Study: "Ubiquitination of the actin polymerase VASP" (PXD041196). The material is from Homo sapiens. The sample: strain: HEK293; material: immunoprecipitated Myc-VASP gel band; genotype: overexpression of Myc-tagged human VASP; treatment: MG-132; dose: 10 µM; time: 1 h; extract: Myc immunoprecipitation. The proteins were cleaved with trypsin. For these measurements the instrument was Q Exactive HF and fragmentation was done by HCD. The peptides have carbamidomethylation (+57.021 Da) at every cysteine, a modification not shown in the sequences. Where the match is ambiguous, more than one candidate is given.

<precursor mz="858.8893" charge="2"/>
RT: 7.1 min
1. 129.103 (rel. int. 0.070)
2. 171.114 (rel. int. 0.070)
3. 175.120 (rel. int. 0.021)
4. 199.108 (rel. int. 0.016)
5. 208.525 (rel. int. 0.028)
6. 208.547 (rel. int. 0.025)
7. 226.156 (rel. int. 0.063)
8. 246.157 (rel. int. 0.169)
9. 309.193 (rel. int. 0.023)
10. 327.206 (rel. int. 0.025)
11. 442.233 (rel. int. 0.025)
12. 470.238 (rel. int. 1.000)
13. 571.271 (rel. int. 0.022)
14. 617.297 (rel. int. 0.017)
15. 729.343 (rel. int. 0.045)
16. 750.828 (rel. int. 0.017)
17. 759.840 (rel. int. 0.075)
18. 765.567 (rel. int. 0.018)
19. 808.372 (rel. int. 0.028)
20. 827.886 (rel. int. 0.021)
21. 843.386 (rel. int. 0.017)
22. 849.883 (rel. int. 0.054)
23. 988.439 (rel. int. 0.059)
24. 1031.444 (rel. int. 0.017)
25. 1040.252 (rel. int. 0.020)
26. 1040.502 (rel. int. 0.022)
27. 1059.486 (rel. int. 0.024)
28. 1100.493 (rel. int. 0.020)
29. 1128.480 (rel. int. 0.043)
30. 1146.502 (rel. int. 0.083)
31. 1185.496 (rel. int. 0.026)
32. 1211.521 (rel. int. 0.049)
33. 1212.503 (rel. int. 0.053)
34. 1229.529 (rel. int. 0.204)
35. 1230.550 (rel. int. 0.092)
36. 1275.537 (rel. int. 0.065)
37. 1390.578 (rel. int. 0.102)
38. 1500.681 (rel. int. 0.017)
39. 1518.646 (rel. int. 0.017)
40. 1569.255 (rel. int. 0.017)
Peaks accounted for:
ion	m/z
a2	171.114
y1	175.120
b2	199.108
int PK	226.156
y2	246.157
b3-18	309.193
b3	327.206
b4	442.233
y4-18	470.238
b5	571.271
y5	617.297
b7	729.343
y13-18^2	750.828
y13^2	759.840
y14^2	808.372
b8	843.386
precursor-18^2	849.883
y8	988.439
y9	1059.486
b10	1100.493
y10-18	1128.480
y10	1146.502
b11-18	1211.521
b11-17	1212.503
b11	1229.529
y11	1275.537
y12	1390.578
y13-18	1500.681
y13	1518.646
Call: TPKDESANQEEP(+15.99)EAR 75%; anything else 25%